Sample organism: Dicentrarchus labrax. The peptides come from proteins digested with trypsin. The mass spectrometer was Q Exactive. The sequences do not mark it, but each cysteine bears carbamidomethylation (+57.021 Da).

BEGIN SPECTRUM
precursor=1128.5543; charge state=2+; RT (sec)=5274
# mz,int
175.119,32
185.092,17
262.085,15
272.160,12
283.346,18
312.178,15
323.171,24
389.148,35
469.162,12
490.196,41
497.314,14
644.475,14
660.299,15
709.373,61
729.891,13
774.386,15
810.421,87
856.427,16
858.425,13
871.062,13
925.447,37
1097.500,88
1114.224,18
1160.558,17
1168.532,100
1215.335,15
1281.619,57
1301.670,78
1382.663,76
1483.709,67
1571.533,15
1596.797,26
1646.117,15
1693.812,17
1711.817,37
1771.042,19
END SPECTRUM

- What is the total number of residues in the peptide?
  21 residues long.

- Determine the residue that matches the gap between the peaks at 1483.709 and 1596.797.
  The difference is 113.088, which corresponds to leucine or isoleucine (L/I), residue mass 113.084.

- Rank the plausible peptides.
  AVTCIDLTTLAGDDTPSNVHR - firm

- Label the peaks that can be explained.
    175.119 y1
  312.178 y2
  709.373 y6
  810.421 y7
  925.447 y8
  1097.500 y10
  1168.532 y11
  1281.619 y12
  1382.663 y13
  1483.709 y14
  1596.797 y15
  1711.817 y16
  272.160 b3
  660.299 b6
  1693.812 y16-H2O
  185.092 PS internal
  262.085 TC internal
  389.148 CID internal
  490.196 TCID internal

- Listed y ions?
  y1, y2, y6, y7, y8, y10, y11, y12, y13, y14, y15 and y16.

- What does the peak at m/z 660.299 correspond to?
  The ion b6 gives the peak at m/z 660.299; it corresponds to the first 6 residues (AVTCID), charge 1+.

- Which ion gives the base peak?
  Identity of m/z 1168.532: y11 - the last 11 residues (AGDDTPSNVHR), charge 1+.

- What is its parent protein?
  Deoxyribose-phosphate aldolase (A0A8P4KMP5), residues 69 to 89 (other genes whose proteins hold it: 6).